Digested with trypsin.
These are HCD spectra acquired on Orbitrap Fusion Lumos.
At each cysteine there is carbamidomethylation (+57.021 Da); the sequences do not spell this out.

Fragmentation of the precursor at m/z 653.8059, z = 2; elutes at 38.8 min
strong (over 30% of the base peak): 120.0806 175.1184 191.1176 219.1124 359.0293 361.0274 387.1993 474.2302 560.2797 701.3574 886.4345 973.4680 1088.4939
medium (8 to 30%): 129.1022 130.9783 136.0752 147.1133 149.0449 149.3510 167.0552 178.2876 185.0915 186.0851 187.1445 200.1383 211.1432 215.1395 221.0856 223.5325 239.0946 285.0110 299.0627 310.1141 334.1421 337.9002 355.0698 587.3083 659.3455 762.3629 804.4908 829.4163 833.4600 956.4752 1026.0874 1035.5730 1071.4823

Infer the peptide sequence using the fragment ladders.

The precursor at m/z 653.8059 with charge 2+ has a neutral mass of 1305.597 Da.

From a start of water plus a proton (19.018), the y ions read from the C-terminal end:
y1 175.1184: +156.1006 = R
y3 387.1993: +212.0809 = a gap that could be D + P
y4 474.2302: +87.0309 = S
y5 587.3083: +113.0781 = L/I
y6 701.3574: +114.0491 = N
y7 829.4163: +128.0589 = Q
y8 886.4345: +57.0182 = G
y9 973.4680: +87.0335 = S
y10 1088.4939: +115.0259 = D
Remainder from the last y ion to MH+: 218.11 = a gap that could be A + F

Start at 1.007 (a proton) and follow the b series from the N-terminus:
b2 219.1124: +218.1051 = a gap that could be A + F
b3 334.1421: +115.0297 = D

Combined: [gap 218.1051]DSGQNLS[gap 212.0809]R. These steps give only the mass of each gap. L is written for L/I.

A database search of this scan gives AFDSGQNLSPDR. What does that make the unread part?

218.1051 Da is AF, whose residues add up to 218.106.
212.0809 Da is PD, whose residues add up to 212.080.
The whole peptide comes to 1305.595 Da, against 1305.597 measured.

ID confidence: 0.99
Identified fragments: 191.1176 = a2+ | 474.2302 = y4+ | 1088.4939 = y10+ | 120.0806 = immonium F | 973.4680 = y9+ | 175.1184 = y1+ | 387.1993 = y3+ | 701.3574 = y6+ | 219.1124 = b2+ | 886.4345 = y8+ | 334.1421 = b3+ | 587.3083 = y5+ | 185.0915 = internal-SP | 829.4163 = y7+ | 186.0851 = internal-GQ